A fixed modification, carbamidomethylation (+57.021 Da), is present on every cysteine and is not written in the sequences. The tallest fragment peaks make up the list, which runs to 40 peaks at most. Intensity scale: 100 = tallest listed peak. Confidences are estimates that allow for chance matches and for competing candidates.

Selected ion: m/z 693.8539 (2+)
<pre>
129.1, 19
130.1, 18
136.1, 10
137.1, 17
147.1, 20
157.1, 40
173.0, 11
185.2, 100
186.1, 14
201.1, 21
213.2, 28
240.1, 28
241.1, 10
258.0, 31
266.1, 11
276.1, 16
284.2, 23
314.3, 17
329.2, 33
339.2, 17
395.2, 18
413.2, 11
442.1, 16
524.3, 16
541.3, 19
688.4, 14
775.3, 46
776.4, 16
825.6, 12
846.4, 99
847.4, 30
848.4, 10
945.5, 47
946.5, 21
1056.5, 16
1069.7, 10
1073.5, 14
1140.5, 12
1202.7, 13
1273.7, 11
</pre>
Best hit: IAEQVASFQEEK(+8.01) [confident, 99%]
Modifications: a heavy SILAC label on K12 | Monoisotopic mass: 1385.6918 Da | Bond coverage: 9 of 11 | Protein match: Catenin alpha-1 (CTNNA1, P35221) | Protein's organism: Homo sapiens | Precursor neutral mass: 1385.693 Da | Residues whose order the peaks leave open: F8-Q9, E11-K12
Peak identities: 185.2 is b2, 846.4 is y7, 945.5 is y8, 775.3 is y6, 157.1 is a2, 847.4 is y7 13C, 284.2 is y2, 946.5 is y8 13C, 541.3 is y4 or b5, 395.2 is y3-18, 314.3 is b3, 137.1 is y1-18, 776.4 is y6 13C, 442.1 is b4, 524.3 is b5-17 or y4-17, 1056.5 is y9-17, 688.4 is y5, 1073.5 is y9, 1202.7 is y10, 1273.7 is y11, 266.1 is y2-18, 413.2 is y3

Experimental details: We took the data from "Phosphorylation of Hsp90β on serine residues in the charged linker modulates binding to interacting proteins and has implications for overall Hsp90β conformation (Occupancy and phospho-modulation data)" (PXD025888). Sample origin: Homo sapiens. Acquisition was done on Orbitrap Fusion. Fragment m/z values are accurate only to about 0.5.